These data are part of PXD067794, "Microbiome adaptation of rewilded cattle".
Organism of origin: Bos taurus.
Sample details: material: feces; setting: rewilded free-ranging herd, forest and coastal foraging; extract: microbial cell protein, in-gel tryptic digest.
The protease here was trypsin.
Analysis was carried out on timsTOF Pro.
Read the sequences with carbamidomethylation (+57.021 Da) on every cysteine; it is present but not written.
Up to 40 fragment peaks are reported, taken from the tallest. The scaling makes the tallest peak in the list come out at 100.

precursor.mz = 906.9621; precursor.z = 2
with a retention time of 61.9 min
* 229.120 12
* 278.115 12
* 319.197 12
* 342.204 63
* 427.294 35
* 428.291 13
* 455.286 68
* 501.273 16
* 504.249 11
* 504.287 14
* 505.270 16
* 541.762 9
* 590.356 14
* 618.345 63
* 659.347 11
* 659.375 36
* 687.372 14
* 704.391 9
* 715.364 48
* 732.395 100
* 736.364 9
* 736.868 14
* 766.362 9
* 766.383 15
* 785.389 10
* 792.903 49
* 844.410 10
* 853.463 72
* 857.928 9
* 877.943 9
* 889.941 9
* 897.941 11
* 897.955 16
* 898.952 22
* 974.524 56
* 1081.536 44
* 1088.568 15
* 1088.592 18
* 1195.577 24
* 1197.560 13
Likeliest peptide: VELLYNP[Oxidation]AFCSLATAK [30%]
Neutral mass: 1811.910 Da
Identified fragments: 229.120 b2 | 278.115 YN internal | 319.197 y3 | 342.204 b3 | 427.294 a4 | 455.286 b4 | 590.356 y6 | 618.345 b5 | 715.364 b6-NH3 | 732.395 b6 | 736.364 y13++ | 736.868 y13++ 13C | 792.903 y14++ | 897.955 precursor-H2O++ | 1081.536 y10 | 1195.577 y11